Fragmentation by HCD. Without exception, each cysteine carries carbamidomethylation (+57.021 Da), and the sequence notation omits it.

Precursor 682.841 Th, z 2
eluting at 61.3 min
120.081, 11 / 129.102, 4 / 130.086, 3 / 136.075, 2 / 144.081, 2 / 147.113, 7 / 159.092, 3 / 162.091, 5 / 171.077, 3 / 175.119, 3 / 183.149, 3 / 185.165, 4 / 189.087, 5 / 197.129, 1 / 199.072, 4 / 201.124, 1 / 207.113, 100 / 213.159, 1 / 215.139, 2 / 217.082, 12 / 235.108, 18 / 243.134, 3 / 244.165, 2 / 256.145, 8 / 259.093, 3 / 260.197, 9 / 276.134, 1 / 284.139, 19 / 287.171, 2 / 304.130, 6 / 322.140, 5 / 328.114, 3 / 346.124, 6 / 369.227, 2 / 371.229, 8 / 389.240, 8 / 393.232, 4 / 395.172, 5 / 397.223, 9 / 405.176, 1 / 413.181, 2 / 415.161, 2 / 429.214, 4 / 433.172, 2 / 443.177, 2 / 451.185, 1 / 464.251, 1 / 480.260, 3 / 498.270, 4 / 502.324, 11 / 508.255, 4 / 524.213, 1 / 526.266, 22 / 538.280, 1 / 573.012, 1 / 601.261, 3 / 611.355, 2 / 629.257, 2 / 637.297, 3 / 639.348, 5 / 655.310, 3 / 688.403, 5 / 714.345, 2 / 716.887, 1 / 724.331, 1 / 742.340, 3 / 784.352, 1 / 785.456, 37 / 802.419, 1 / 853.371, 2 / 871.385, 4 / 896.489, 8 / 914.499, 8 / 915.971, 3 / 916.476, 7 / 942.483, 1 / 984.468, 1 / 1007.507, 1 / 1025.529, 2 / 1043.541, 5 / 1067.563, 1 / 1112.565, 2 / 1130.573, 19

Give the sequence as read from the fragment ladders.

The precursor at m/z 682.841 with charge 2+ has a neutral mass of 1363.667 Da.

y series, reading in from the C-terminus, initial value water plus a proton (19.018):
y1 147.113: +128.095 = K
y2 260.197: +113.084 = L/I
y3 389.240: +129.043 = E
y4 502.324: +113.084 = L/I
y5 688.403: +186.079 = W
y6 785.456: +97.053 = P
y7 914.499: +129.043 = E
y8 1043.541: +129.042 = E
y9 1130.573: +87.032 = S
What is left from the last y ion to MH+: 234.10 = a gap that could be A + Y, or F + S, or H + P

We read the b series from the N-terminus, starting from a proton (1.007):
b2 235.108: +234.101 = a gap that could be A + Y, or F + S, or H + P
b3 322.140: +87.032 = S
b4 451.185: +129.045 = E

Sequence with mass gaps: [234.101]SEEPWLELK. I and L are not distinguished.

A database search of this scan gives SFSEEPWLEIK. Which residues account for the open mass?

The gap of 234.101 is SF, calculated 234.100.
Total: 1363.666 Da calculated, 1363.667 Da from the precursor.

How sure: very high
Peaks accounted for: 147.113 y1, 260.197 y2, 389.240 y3, 502.324 y4, 688.403 y5, 785.456 y6, 393.232 y6++, 914.499 y7, 1043.541 y8, 1130.573 y9, 235.108 b2, 322.140 b3, 451.185 b4, 129.102 y1-H2O, 130.086 y1-NH3, 371.229 y3-H2O, 896.489 y7-H2O, 1025.529 y8-H2O, 1112.565 y9-H2O, 304.130 b3-H2O, 433.172 b4-H2O, 207.113 a2, 189.087 int. SE-CO, 199.072 int. SE-H2O, 215.139 int. LE-CO, 217.082 int. SE, 243.134 int. LE, 256.145 int. PW-CO, 259.093 int. EE, 284.139 int. PW, 328.114 int. SEE-H2O, 346.124 int. SEE, 395.172 int. EPW-H2O, 397.223 int. PWL, 413.181 int. EPW, 429.214 int. WLE, 443.177 int. SEEP, 526.266 int. EPWL, 639.348 int. PWLEI, 120.081 imm F, 159.092 imm W